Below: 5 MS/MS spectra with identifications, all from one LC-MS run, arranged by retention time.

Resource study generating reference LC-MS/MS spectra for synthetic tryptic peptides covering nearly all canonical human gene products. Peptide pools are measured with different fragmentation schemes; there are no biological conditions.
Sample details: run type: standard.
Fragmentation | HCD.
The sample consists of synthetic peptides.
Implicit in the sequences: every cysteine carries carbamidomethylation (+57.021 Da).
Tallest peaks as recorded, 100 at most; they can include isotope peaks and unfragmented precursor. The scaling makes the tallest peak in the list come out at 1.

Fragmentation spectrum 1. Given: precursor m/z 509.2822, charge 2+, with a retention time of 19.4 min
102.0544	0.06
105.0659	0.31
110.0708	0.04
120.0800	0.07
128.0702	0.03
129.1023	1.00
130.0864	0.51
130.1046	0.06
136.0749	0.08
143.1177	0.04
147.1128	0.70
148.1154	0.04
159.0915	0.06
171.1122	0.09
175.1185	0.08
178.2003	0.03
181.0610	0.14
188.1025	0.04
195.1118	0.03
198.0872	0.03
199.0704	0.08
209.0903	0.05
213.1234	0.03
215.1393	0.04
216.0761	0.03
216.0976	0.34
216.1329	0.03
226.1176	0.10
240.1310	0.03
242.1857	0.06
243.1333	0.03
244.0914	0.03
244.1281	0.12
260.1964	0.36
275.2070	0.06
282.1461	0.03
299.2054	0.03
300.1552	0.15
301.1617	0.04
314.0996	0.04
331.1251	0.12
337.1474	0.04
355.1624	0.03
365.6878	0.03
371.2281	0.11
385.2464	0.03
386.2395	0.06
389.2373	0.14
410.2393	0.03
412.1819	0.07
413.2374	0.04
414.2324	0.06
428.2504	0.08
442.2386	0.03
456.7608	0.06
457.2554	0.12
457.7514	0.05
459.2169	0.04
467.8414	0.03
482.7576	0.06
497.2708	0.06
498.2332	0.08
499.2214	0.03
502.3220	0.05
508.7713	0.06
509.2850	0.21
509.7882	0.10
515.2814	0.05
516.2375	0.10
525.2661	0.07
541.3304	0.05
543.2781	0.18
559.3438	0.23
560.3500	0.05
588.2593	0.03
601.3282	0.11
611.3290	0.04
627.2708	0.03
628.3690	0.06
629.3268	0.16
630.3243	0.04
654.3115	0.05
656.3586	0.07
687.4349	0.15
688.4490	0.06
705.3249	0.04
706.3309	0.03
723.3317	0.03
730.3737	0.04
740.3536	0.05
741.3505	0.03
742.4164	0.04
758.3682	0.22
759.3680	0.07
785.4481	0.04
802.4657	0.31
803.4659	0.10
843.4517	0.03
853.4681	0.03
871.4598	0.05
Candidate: SQDKGIEIK 99%
Fragment matches: 102.0544 immonium E, 129.1023 y1-H2O, 130.0864 y1-NH3, 130.1046 y1-H2O iso1, 143.1177 int. GI-CO, 147.1128 y1, 148.1154 y1 iso1, 171.1122 int. GI, 188.1025 a2, 198.0872 b2-H2O, 199.0704 b2-NH3, 215.1393 int. IE-CO, 216.0976 b2, 216.1329 int. DK-CO, 242.1857 y2-H2O, 243.1333 int. IE, 244.0914 int. QD, 244.1281 int. DK, 260.1964 y2, 282.1461 int. GIE-H2O, 299.2054 int. KGI, 300.1552 int. GIE, 301.1617 int. GIE iso1, 314.0996 b3-NH3, 331.1251 b3, 371.2281 y3-H2O, 389.2373 y3, 413.2374 int. GIEI, 414.2324 int. DKGI, 428.2504 int. KGIE, 456.7608 y8-H2O++, 457.2554 y8-NH3++, 459.2169 b4, 498.2332 b5-H2O, 499.2214 b5-NH3, 502.3220 y4, 509.2850 precursor++, 509.7882 precursor++ iso1, 516.2375 b5, 541.3304 y5-H2O, 559.3438 y5, 560.3500 y5 iso1, 601.3282 a6, 629.3268 b6, 630.3243 b6 iso1, 687.4349 y6, 730.3737 a7, 740.3536 b7-H2O, 741.3505 b7-H2O iso1, 758.3682 b7, 759.3680 b7 iso1, 785.4481 y7-NH3, 802.4657 y7, 803.4659 y7 iso1, 843.4517 a8, 871.4598 b8

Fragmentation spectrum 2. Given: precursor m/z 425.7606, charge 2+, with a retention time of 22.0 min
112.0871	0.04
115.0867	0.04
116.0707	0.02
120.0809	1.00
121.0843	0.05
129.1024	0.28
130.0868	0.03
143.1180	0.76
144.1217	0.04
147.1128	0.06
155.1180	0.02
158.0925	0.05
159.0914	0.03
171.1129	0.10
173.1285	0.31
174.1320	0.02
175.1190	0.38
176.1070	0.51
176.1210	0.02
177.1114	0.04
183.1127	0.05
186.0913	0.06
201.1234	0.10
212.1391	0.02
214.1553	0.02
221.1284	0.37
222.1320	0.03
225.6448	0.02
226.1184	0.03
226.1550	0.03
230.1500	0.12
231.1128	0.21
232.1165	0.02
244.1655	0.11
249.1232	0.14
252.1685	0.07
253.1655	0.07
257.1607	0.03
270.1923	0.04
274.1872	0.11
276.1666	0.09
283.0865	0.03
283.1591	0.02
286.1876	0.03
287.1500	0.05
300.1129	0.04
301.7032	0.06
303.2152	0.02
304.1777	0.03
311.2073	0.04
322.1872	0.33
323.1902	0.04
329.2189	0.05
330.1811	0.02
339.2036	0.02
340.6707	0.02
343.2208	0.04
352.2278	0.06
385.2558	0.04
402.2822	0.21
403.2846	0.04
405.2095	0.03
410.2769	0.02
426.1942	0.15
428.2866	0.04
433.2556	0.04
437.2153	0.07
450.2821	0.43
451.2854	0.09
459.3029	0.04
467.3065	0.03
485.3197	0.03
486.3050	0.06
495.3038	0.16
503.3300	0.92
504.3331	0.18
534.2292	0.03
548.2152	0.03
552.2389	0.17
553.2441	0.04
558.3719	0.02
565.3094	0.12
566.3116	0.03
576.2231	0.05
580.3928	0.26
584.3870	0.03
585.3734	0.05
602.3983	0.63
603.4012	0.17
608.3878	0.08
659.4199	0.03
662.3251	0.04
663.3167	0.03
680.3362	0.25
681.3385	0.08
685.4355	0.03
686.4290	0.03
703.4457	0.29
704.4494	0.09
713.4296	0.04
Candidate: FTVTKVR 99%
Fragment matches: 112.0871 immonium R-NH3, 120.0809 immonium F, 121.0843 immonium F iso1, 158.0925 y1-NH3, 173.1285 int. TV-CO, 174.1320 int. TV-CO iso1, 175.1190 y1, 176.1210 y1 iso1, 183.1127 int. TV-H2O, 201.1234 int. TV, 212.1391 int. TK-H2O, 221.1284 a2, 222.1320 a2 iso1, 230.1500 int. TK, 231.1128 b2-H2O, 232.1165 b2-H2O iso1, 249.1232 b2, 252.1685 y4++, 257.1607 y2-NH3, 274.1872 y2, 301.7032 y5++, 311.2073 int. VTK-H2O, 329.2189 int. VTK, 330.1811 b3-H2O, 343.2208 y6-H2O++, 352.2278 y6++, 385.2558 y3-NH3, 402.2822 y3, 403.2846 y3 iso1, 428.2866 int. VTKV, 485.3197 y4-H2O, 486.3050 y4-NH3, 503.3300 y4, 504.3331 y4 iso1, 584.3870 y5-H2O, 585.3734 y5-NH3, 602.3983 y5, 603.4012 y5 iso1, 685.4355 y6-H2O, 703.4457 y6, 704.4494 y6 iso1

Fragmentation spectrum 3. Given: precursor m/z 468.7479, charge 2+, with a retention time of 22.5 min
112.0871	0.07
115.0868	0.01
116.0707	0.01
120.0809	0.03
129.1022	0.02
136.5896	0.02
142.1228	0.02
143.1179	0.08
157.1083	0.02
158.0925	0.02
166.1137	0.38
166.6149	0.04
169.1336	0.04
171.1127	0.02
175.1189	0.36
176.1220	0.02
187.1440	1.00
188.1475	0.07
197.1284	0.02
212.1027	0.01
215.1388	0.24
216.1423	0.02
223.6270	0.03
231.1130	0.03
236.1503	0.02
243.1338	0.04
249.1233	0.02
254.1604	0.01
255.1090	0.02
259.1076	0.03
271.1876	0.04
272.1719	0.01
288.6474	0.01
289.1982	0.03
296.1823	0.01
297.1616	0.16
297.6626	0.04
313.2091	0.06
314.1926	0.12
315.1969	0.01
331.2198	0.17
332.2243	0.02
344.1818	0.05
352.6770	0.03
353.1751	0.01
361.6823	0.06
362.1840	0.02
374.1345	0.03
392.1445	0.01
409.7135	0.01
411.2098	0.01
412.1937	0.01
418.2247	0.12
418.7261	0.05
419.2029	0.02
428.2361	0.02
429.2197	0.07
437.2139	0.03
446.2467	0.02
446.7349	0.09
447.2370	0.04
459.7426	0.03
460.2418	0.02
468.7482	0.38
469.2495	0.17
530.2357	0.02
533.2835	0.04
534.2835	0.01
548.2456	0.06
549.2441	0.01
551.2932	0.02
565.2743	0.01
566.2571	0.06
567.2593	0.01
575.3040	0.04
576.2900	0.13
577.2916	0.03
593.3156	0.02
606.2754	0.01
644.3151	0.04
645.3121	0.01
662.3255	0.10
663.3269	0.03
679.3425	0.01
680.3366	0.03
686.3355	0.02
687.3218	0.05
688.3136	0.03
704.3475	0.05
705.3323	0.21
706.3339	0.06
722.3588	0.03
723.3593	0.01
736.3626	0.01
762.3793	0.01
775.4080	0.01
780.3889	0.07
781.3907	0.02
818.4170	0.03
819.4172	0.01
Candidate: TLEFDRR 99%
Fragment matches: 112.0871 immonium R-NH3, 120.0809 immonium F, 157.1083 y1-H2O, 158.0925 y1-NH3, 175.1189 y1, 176.1220 y1 iso1, 187.1440 a2, 188.1475 a2 iso1, 197.1284 b2-H2O, 215.1388 b2, 216.1423 b2 iso1, 243.1338 int. LE, 288.6474 y4-NH3++, 297.1616 y4++, 297.6626 y4++ iso1, 313.2091 y2-H2O, 314.1926 y2-NH3, 315.1969 y2-NH3 iso1, 331.2198 y2, 332.2243 y2 iso1, 344.1818 b3, 352.6770 y5-H2O++, 353.1751 y5-H2O++ iso1, 361.6823 y5++, 362.1840 y5++ iso1, 374.1345 int. EFD-H2O, 392.1445 int. EFD, 409.7135 y6-NH3++, 418.2247 y6++, 418.7261 y6++ iso1, 419.2029 int. FDR, 428.2361 y3-H2O, 429.2197 y3-NH3, 446.2467 y3, 459.7426 precursor-H2O++, 460.2418 precursor-H2O++ iso1, 468.7482 precursor++, 469.2495 precursor++ iso1, 548.2456 int. EFDR, 549.2441 int. EFDR iso1, 575.3040 y4-H2O, 576.2900 y4-NH3, 577.2916 y4-NH3 iso1, 593.3156 y4, 606.2754 b5, 704.3475 y5-H2O, 705.3323 y5-NH3, 706.3339 y5-NH3 iso1, 722.3588 y5, 723.3593 y5 iso1, 762.3793 b6, 818.4170 y6-NH3, 819.4172 y6-NH3 iso1

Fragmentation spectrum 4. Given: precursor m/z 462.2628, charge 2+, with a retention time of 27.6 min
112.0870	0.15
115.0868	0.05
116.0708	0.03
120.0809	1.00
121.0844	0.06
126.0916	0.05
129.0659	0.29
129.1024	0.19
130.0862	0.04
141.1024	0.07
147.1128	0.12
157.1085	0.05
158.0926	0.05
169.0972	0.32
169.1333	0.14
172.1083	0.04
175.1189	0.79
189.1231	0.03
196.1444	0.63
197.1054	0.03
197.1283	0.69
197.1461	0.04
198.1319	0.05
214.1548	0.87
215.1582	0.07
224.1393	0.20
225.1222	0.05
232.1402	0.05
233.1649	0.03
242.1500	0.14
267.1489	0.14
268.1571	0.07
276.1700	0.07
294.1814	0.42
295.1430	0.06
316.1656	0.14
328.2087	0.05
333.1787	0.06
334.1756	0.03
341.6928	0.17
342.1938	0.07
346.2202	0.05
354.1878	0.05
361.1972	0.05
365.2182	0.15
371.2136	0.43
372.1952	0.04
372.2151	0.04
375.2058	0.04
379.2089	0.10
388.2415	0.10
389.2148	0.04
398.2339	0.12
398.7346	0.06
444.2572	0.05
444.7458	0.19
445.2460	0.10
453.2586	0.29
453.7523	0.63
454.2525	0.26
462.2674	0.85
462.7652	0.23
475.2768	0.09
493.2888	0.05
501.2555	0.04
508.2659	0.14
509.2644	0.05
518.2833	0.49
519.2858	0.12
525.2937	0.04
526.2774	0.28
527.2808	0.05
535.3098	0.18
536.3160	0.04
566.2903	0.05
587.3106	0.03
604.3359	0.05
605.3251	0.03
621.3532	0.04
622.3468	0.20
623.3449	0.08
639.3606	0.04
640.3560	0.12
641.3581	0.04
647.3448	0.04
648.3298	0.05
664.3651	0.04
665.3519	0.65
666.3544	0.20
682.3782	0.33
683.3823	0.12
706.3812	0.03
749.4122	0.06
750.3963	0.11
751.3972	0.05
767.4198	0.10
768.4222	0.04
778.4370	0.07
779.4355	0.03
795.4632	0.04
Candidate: QIFFGRR 95%
Fragment matches: 112.0870 immonium R-NH3, 120.0809 immonium F, 121.0844 immonium F iso1, 157.1085 y1-H2O, 158.0926 y1-NH3, 175.1189 y1, 214.1548 a2, 215.1582 a2 iso1, 224.1393 b2-H2O, 225.1222 b2-NH3, 242.1500 b2, 267.1489 int. FF-CO, 268.1571 y4++, 295.1430 int. FF, 333.1787 y5-NH3++, 341.6928 y5++, 342.1938 y5++ iso1, 361.1972 int. FGR, 372.1952 b3-NH3, 375.2058 b6++, 388.2415 y3, 389.2148 b3, 398.2339 y6++, 398.7346 y6++ iso1, 453.2586 precursor-H2O++, 453.7523 precursor-NH3++, 454.2525 precursor-NH3++ iso1, 462.2674 precursor++, 462.7652 precursor++ iso1, 508.2659 int. FFGR, 509.2644 int. FFGR iso1, 535.3098 y4, 536.3160 y4 iso1, 665.3519 y5-NH3, 666.3544 y5-NH3 iso1, 682.3782 y5, 683.3823 y5 iso1, 749.4122 b6, 778.4370 y6-NH3, 779.4355 y6-NH3 iso1, 795.4632 y6

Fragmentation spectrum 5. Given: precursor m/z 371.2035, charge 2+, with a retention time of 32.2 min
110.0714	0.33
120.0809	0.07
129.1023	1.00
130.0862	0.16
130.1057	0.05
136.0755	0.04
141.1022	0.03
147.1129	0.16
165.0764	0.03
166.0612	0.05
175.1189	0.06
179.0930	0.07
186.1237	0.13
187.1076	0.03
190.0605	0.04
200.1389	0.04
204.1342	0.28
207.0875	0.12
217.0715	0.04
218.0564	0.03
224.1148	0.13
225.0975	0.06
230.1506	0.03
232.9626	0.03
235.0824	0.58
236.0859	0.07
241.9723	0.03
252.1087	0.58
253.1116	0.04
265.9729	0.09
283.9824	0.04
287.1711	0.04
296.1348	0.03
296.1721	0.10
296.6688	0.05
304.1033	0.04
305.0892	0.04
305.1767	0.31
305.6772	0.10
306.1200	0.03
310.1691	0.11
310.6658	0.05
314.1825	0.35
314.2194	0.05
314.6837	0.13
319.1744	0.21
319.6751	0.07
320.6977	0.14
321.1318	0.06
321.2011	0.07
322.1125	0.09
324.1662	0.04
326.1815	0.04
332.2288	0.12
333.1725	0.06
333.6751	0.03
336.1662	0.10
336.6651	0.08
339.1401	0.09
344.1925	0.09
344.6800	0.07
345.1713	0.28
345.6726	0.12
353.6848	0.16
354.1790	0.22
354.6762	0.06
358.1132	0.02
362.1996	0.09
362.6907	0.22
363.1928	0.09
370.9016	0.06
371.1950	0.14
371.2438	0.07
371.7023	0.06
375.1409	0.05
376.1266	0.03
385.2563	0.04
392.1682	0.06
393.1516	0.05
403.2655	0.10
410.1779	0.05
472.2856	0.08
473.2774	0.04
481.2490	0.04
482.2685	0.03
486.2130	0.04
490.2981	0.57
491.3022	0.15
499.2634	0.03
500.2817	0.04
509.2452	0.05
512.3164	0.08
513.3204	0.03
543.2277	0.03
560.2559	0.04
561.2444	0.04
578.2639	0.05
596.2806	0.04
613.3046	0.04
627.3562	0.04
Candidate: NHSAKGK 99%
Fragment matches: 110.0714 immonium H, 129.1023 y1-H2O, 130.0862 y1-NH3, 130.1057 y1-H2O iso1, 147.1129 y1, 186.1237 y2-H2O, 187.1076 y2-NH3, 200.1389 int. AK, 204.1342 y2, 207.0875 int. HS-H2O, 224.1148 a2, 225.0975 int. HS, 235.0824 b2-NH3, 236.0859 b2-NH3 iso1, 252.1087 b2, 253.1116 b2 iso1, 287.1711 int. SAK, 296.1348 int. HSA, 305.1767 y6-H2O++, 305.6772 y6-H2O++ iso1, 314.1825 y6++, 314.2194 y3-H2O, 314.6837 y6++ iso1, 321.1318 b3-H2O, 322.1125 b3-NH3, 332.2288 y3, 339.1401 b3, 344.1925 int. SAKG, 362.1996 precursor-H2O++, 362.6907 precursor-NH3++, 363.1928 precursor-NH3++ iso1, 385.2563 y4-H2O, 392.1682 b4-H2O, 393.1516 b4-NH3, 403.2655 y4, 410.1779 b4, 472.2856 y5-H2O, 490.2981 y5, 491.3022 y5 iso1, 578.2639 b6-NH3, 627.3562 y6